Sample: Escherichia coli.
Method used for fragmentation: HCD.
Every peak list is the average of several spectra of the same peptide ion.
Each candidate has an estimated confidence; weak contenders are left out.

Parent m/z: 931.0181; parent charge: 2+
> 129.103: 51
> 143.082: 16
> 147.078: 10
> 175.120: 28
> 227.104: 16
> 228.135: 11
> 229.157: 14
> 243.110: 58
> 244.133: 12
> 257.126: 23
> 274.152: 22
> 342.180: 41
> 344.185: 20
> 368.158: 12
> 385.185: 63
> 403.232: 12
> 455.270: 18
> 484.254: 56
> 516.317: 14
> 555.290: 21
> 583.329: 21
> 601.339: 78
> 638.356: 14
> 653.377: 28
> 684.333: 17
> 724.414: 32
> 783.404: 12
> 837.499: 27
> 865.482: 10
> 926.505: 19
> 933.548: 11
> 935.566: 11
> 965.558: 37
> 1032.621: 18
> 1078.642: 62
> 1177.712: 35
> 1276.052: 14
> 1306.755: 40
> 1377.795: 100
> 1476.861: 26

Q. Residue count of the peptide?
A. Number of residues: 16.

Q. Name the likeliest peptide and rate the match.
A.
1. [+43.0058]-VNQVAEVLQLAHLLDR [high, 99%]

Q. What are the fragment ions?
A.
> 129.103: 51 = unassigned
> 143.082: 16 = b1
> 147.078: 10 = unassigned
> 175.120: 28 = y1
> 227.104: 16 = unassigned
> 228.135: 11 = int. QV
> 229.157: 14 = unassigned
> 243.110: 58 = int. NQ
> 244.133: 12 = unassigned
> 257.126: 23 = b2
> 274.152: 22 = unassigned
> 342.180: 41 = int. NQV
> 344.185: 20 = unassigned
> 368.158: 12 = b3-NH3
> 385.185: 63 = b3
> 403.232: 12 = y3
> 455.270: 18 = unassigned
> 484.254: 56 = b4
> 516.317: 14 = y4
> 555.290: 21 = b5
> 583.329: 21 = unassigned
> 601.339: 78 = unassigned
> 638.356: 14 = unassigned
> 653.377: 28 = y5
> 684.333: 17 = b6
> 724.414: 32 = y6
> 783.404: 12 = b7
> 837.499: 27 = y7
> 865.482: 10 = unassigned
> 926.505: 19 = unassigned
> 933.548: 11 = unassigned
> 935.566: 11 = unassigned
> 965.558: 37 = y8
> 1032.621: 18 = unassigned
> 1078.642: 62 = y9
> 1177.712: 35 = y10
> 1276.052: 14 = unassigned
> 1306.755: 40 = y11
> 1377.795: 100 = y12
> 1476.861: 26 = y13

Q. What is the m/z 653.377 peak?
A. The ion observed at m/z 653.377 is y5. It represents the last 5 residues (HLLDR), charge 1+.

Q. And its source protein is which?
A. Maltose/maltodextrin import ATP-binding protein MalK (malK, P68187), residues 114 to 129.